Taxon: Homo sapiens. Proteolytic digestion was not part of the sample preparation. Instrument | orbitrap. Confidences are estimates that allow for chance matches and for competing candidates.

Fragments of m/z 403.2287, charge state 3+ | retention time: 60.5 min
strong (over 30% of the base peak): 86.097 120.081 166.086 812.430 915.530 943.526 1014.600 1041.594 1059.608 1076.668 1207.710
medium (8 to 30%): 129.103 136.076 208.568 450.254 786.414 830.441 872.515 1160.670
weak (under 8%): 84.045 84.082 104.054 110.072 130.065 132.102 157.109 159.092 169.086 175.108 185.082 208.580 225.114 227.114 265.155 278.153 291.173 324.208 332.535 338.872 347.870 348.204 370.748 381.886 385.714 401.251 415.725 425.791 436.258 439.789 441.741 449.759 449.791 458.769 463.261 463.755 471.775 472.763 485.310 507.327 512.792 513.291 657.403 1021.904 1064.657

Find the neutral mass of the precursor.
1206.664 Da; that is (m/z − 1.00728) times 3.

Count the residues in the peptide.
Residues: 9.

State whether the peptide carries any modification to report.
No reportable modification.

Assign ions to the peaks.
166.086 (y1 +F), 265.155 (y2 +V), 157.109 (b2²⁺ +RR), 830.441 (b6), 415.725 (b6²⁺), 943.526 (b7 +I), 812.430 (b6-H2O), 463.261 (b7-H2O²⁺), 463.755 (b7-NH3²⁺), 512.792 (b8-H2O²⁺), 513.291 (b8-NH3²⁺), 915.530 (a7), 84.045 (E-H2O immonium), 86.097 (L/I immonium), 104.054 (M immonium), 120.081 (F immonium)

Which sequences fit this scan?
RRRMETIVF
Estimated confidence: fairly confident
Next best: none

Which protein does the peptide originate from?
Protein-L-isoaspartate O-methyltransferase domain-containing protein 2 (PCMTD2, Q9NV79), residues 284 to 292.